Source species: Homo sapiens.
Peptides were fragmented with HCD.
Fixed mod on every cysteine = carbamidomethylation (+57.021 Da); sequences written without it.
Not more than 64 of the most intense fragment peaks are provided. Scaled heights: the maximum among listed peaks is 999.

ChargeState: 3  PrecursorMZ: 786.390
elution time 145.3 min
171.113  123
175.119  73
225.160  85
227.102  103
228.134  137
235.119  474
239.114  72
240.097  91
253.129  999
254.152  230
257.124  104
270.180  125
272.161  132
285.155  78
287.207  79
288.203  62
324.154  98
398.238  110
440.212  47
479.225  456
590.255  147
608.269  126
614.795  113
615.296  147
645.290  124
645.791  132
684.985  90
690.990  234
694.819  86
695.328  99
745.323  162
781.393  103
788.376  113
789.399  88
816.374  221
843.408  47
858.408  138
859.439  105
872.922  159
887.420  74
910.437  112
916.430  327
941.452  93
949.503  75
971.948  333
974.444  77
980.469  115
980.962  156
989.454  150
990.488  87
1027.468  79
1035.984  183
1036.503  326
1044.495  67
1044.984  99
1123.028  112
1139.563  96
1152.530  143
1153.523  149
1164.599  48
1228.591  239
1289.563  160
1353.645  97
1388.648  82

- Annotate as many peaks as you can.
  253.129 → y2
479.225 → y4
608.269 → y5
745.323 → y6
858.408 → y7
989.454 → y8
1152.530 → y9
1289.563 → y10
645.290 → y10++
1388.648 → y11
694.819 → y11++
816.374 → y13++
872.922 → y14++
916.430 → y15++
980.469 → y16++
1044.495 → y17++
171.113 → b2
270.180 → b3
398.238 → b4
235.119 → y2-H2O
590.255 → y5-H2O
971.948 → y16-NH3++
1035.984 → y17-NH3++
227.102 → int(EP)
228.134 → int(VQ)
257.124 → int(QQ)
285.155 → int(GVQ)
324.154 → int(PEP)
645.791 → y10++ iso1
980.962 → y16++ iso1

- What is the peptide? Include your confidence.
  LGVQQSLGWVHYMIHEPEPH (0.99)

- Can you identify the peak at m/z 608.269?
  The peak at m/z 608.269 is assigned to y5, which represents the last 5 residues (EPEPH), charge 1+.

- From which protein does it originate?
  Cyclin-dependent kinases regulatory subunit 2 (CKS2, P33552), residues 46 to 65.